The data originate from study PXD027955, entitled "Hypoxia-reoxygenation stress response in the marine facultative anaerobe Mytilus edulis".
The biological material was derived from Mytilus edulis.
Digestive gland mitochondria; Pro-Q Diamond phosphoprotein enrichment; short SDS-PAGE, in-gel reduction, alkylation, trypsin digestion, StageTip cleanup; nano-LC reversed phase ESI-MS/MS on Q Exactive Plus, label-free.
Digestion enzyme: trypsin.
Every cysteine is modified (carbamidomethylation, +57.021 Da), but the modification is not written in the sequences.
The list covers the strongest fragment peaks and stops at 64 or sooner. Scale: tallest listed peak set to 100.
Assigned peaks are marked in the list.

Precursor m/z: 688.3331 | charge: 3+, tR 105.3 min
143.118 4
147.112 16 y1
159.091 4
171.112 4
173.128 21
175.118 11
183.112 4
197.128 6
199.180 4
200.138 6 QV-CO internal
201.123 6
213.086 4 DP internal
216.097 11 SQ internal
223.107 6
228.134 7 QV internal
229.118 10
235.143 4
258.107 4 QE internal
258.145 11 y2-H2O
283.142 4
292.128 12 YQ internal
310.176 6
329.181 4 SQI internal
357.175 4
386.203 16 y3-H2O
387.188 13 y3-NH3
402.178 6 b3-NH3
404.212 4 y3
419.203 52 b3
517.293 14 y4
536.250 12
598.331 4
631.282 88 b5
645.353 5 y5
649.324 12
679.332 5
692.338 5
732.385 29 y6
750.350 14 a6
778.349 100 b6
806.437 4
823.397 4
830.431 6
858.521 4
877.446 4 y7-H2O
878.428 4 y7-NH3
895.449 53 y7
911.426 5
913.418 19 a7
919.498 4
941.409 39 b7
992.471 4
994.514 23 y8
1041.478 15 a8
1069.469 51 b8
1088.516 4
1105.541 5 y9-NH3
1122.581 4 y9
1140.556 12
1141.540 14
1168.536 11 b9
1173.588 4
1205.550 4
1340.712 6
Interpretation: RFDPDFYQVYSQIQEK (confident)
Molecular formula: C95H135N23O29 | Error: -1.0 ppm | Share of listed intensity explained: 75% | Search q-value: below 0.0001 | Protein match: IolG (MEDL_61643, A0A8S3V0P9) | Protein positions: 107-122 | Taxon: Mytilus edulis | Precursor neutral mass: 2061.977 Da